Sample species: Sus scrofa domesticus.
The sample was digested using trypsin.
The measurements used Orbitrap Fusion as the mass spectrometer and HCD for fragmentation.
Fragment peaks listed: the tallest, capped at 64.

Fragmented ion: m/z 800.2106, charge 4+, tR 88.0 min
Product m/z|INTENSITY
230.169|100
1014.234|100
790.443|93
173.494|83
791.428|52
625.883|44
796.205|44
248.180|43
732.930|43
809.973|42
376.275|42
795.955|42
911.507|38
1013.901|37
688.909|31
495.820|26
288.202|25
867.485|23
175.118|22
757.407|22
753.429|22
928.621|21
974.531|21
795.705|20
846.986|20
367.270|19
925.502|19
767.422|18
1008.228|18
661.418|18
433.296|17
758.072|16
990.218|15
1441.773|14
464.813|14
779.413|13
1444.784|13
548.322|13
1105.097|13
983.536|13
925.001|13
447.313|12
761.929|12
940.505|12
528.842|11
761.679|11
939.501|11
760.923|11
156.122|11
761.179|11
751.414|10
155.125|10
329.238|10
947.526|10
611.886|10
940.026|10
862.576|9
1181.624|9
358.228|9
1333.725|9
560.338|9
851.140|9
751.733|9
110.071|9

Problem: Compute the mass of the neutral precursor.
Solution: Mass (neutral) 3196.813 Da, computed as (m/z − 1.00728) × 4.

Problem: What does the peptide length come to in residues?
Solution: It has 19 residues.

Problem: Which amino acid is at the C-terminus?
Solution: Lysine (K)

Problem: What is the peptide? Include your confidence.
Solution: (+229.16)-VK(+229.16)LEQH(+57.02)VDDLEGSLEQEK(+229.16)K(+229.16) [90%]

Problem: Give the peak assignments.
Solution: immonium H = 110.071 | cleaved tag = 230.169 | b1 = 329.238 | y2++ = 367.270 | y1 = 376.275 | b4++ = 464.813 | y4++ = 495.820 | b5++ = 528.842 | y5++ = 560.338 | b6++ = 625.883 | y8++ = 688.909 | b8++ = 732.930 | y9++ = 753.429 | y15+++ = 757.407 | b16+++ = 779.413 | b9++ = 790.443 | parent-H2O++++ = 795.705 | parent-NH3++++ = 795.955 | parent-NH3++++ isotope = 796.205 | y10++ = 809.973 | b10++ = 846.986 | y3 = 862.576 | y11++ = 867.485 | b11++ = 911.507 | y12++ = 925.001 | y12++ isotope = 925.502 | b4 = 928.621 | b12++ = 940.026 | y13++ = 974.531 | b13++ = 983.536

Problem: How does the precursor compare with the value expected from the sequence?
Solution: The m/z should be 800.2101 in theory, so the error is +0.6 ppm.

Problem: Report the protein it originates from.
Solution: Myosin-7 (MYH7, P79293), residues 1025 to 1043; it is shared, with other genes numbering 15.